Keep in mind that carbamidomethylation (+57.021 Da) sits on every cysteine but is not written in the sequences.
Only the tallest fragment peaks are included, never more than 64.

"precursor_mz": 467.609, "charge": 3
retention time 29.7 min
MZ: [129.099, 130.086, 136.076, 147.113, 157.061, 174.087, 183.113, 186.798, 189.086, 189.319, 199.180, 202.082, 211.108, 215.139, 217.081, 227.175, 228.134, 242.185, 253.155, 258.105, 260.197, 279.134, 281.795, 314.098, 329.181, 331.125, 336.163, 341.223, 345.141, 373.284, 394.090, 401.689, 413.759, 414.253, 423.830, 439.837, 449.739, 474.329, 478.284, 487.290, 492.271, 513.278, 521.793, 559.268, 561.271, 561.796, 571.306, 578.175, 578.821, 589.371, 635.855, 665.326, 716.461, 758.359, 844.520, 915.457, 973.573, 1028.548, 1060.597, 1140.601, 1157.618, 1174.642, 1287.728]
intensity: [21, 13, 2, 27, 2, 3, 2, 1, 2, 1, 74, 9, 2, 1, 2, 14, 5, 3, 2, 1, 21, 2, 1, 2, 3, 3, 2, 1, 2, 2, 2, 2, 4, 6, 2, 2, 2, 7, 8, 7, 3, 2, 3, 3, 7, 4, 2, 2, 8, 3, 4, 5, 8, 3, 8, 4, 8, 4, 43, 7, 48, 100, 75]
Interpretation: LLNSEQKNTLLK (secure)
Modifications: none
Theoretical neutral mass: 1399.8035 Da
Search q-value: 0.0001
Measured neutral mass: 1399.805 Da
Residues the ladder does not order: K7-N8
Assignments:
147.113  y1
260.197  y2
373.284  y3
474.329  y4
716.461  y6
844.520  y7
973.573  y8
487.290  y8++
1060.597  y9
1174.642  y10
1287.728  y11
227.175  b2
341.223  b3
1028.548  b9
571.306  b10++
130.086  y1-NH3
242.185  y2-H2O
413.759  y7-H2O++
414.253  y7-NH3++
478.284  y8-H2O++
521.793  y9-H2O++
1157.618  y10-NH3
578.821  y10-H2O++
635.855  y11-NH3++
199.180  a2
174.087  int. NS-CO
189.086  int. SE-CO
202.082  int. NS
215.139  int. TL
217.081  int. SE
228.134  int. LN
329.181  int. NTL
331.125  int. NSE
345.141  int. SEQ

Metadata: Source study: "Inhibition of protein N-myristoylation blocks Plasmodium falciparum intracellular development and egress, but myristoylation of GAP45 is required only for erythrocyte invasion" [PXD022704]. Sample from Plasmodium falciparum 3D7. Recorded for this sample: strain: 3D7; material: schizont-stage parasites (saponin-lysed infected erythrocytes); treatment: vehicle (DMSO); time: 11 hours labelling, 34 to 45 hours post-invasion; medium: RPMI 1640 with Albumax II; extract: YnMyr-labelled proteins, neutravidin enriched. The protease here was trypsin. Spectra were acquired on Q Exactive.